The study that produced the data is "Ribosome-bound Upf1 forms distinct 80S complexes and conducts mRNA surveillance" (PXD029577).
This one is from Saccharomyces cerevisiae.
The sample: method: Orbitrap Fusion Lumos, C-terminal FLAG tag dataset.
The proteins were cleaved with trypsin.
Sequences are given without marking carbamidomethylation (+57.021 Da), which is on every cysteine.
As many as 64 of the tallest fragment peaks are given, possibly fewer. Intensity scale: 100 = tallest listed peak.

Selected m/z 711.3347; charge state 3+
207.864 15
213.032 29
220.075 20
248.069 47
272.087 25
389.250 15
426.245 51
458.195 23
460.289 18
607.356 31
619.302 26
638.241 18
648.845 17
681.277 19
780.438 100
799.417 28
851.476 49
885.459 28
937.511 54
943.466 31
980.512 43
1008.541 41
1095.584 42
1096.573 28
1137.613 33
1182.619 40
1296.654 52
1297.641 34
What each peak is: a(2) = 220.075; b(2) = 248.069; y(3) = 389.250; y(4) = 460.289; y(5) = 607.356; y(16)²⁺ = 799.417; y(18)²⁺ = 885.459; y(9) = 937.511; y(10) = 1008.541; y(11) = 1095.584; y(12) = 1182.619; y(13) = 1296.654
ID: SCDTASTLNSSASSGVFANKK (prob. 99%)
Elemental formula: C86H142N26O35S
Calculated mass: 2130.9852 Da
Matched intensity: 43%
From protein: Protein ARG5,6, mitochondrial (ARG5,6, Q01217)
Residues: 500-520
Taxon: Saccharomyces cerevisiae
Neutral mass: 2130.982 Da
Stretches of unproven order: S1-C2, T4-A5, S6-L8, S13-V16, N19-K21